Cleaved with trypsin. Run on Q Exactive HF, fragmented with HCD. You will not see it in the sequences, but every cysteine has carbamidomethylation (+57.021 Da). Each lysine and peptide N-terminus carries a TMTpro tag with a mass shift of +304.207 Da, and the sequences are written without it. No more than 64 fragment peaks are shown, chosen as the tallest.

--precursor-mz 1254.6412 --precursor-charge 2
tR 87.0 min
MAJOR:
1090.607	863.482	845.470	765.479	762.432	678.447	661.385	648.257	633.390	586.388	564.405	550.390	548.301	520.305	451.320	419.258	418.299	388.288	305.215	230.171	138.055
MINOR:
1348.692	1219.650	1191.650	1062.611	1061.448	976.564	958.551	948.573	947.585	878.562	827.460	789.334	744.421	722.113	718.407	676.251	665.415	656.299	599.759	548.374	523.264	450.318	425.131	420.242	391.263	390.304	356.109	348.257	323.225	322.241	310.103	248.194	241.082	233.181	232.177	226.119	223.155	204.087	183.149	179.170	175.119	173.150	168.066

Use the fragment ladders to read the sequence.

Precursor at m/z 1254.6412 and 2+, hence neutral mass 2507.268 Da.

From a start of water plus a proton (19.018), the y ions read from the C-terminal end:
y1 451.320: +432.302 = K(+304.21)
y2 564.405: +113.085 = L/I
y3 678.447: +114.042 = N
y4 765.479: +87.032 = S
y5 878.562: +113.083 = L/I
The last y ion falls 1629.71 short of MH+, which corresponds to a gap, not read here

From the N-terminus, the b series, with one proton (1.007) as its origin:
b1 419.258: +418.251 = N with the terminal +304.21
b2 548.301: +129.043 = E
b3 661.385: +113.084 = L/I
b4 762.432: +101.047 = T
b5 863.482: +101.050 = T
b6 976.564: +113.082 = L/I
b7 1090.607: +114.043 = N
b8 1219.650: +129.043 = E
b9 1348.692: +129.042 = E

The complement of y 878.562 lies 282.03 from b 1348.692: a gap, not read here

So far the sequence reads NELTTLNEE<282.03>LSNLK, with masses in place of the unread parts. L stands for leucine or isoleucine, which have the same mass.

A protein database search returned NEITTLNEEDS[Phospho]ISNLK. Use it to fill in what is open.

Gap 282.03 -> DS[Phospho] (282.025)
Peptide mass: 2507.265 Da (calculated).

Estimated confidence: confident, 99%
Annotated peaks: whole tag (305.215), a1 (391.263), b1 (419.258), y1 (451.320), a2 (520.305), b2 (548.301), y2 (564.405), a3 (633.390), b3 (661.385), y3 (678.447), b4-H2O (744.421), b4 (762.432), y4 (765.479), b5-H2O (845.470), b5 (863.482), y5 (878.562), y6-H3PO4 (947.585), a6 (948.573), b6-H2O (958.551), b6 (976.564), y7-H3PO4 (1062.611), b7 (1090.607), y8-H3PO4 (1191.650), b8 (1219.650), b9 (1348.692)